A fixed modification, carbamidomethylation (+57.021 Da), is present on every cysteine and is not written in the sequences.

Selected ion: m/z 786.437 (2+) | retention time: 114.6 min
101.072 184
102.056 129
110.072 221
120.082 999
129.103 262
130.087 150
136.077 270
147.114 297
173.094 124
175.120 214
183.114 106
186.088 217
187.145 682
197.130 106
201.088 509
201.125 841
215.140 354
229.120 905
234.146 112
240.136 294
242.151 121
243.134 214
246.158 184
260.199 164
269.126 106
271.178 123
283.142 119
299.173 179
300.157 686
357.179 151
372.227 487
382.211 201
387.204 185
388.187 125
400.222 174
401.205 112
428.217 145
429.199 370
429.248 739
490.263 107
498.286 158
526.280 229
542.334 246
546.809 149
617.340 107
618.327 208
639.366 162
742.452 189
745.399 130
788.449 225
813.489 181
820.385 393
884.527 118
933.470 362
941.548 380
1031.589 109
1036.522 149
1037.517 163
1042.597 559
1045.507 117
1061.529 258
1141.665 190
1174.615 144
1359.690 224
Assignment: LENAIQNLTLDISK
P(correct): 90%
Formula: C68H118N18O24; Monoisotopic mass: 1570.8566 Da; Matched intensity: 14%; Protein match: Tip20p (TIP20, A0A1D8PP62); Location: 60-73; Organism: Candida albicans
Annotation: 215.140: a2+, 147.114: y1+, 129.103: y1-H2O+, 243.134: b2+, 101.072: Imm-Q, 400.222: a4+, 357.179: b3+, 130.087: y1-NH3+, 428.217: b4+, 102.056: Imm-E, 234.146: y2+, 1031.589: y9+
Probably co-isolated: DLAEVTGAASLIGPGAK (2+), giving 229.120: b2+, 300.157: b3+, 372.227: y4+, 429.199: b4+, 429.248: y5+, 542.334: y6+, 742.452: y8+, 813.489: y9+, 884.527: y10+, 941.548: y11+, 1042.597: y12+, 1141.665: y13+

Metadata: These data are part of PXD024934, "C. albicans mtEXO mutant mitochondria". The sample was sourced from Candida albicans. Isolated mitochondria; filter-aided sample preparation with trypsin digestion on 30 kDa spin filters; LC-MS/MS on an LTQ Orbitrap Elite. Digestion: trypsin. Instrument and fragmentation method: LTQ Orbitrap Elite, HCD.